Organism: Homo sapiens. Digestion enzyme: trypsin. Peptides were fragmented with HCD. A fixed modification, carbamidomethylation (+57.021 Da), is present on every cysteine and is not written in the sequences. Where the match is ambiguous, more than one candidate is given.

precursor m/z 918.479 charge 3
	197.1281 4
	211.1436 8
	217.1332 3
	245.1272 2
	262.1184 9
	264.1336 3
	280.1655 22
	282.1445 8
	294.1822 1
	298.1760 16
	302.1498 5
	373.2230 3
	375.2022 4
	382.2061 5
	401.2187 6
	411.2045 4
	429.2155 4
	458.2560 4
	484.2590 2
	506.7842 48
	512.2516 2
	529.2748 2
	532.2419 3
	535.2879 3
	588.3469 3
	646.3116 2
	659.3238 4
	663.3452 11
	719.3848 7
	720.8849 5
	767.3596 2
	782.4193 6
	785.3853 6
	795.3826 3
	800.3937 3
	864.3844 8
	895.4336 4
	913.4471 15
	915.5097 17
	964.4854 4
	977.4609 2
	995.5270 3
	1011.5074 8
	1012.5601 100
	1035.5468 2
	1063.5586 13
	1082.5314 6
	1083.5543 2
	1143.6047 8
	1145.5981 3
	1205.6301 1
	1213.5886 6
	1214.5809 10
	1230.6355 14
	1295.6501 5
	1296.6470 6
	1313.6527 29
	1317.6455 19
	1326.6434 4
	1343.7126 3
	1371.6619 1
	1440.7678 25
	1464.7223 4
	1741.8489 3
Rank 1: YSPPSPGVQPFGVPLSMPPVMAAALSR 90%
Bonds covered: 12 of 26 | Organism: Homo sapiens
Matched peaks:
197.1281 int. VP
211.1436 int. PL
245.1272 y_2-NH3
264.1336 int. SPP-H2O
280.1655 int. PLS-H2O
282.1445 int. SPP
294.1822 int. PPV
298.1760 int. PLS
302.1498 int. PFG
382.2061 int. PGVQ
401.2187 y_8-NH3(2+)
429.2155 int. PLSM
458.2560 y_9(2+)
506.7842 y_10(2+)
532.2419 b_5
535.2879 int. PPSPGV
588.3469 y_6
663.3452 y_13-H2O(2+)
719.3848 y_7
720.8849 y_14(2+)
767.3596 b_8-H2O
785.3853 b_8
895.4336 b_9-H2O
913.4471 b_9
915.5097 y_9
995.5270 y_10-NH3
1012.5601 y_10
1143.6047 y_11
1213.5886 y_12-NH3
1214.5809 b_12
1230.6355 y_12
1295.6501 b_13-H2O
1296.6470 b_13-NH3
1313.6527 b_13
1343.7126 y_13
1440.7678 y_14
1741.8489 b_17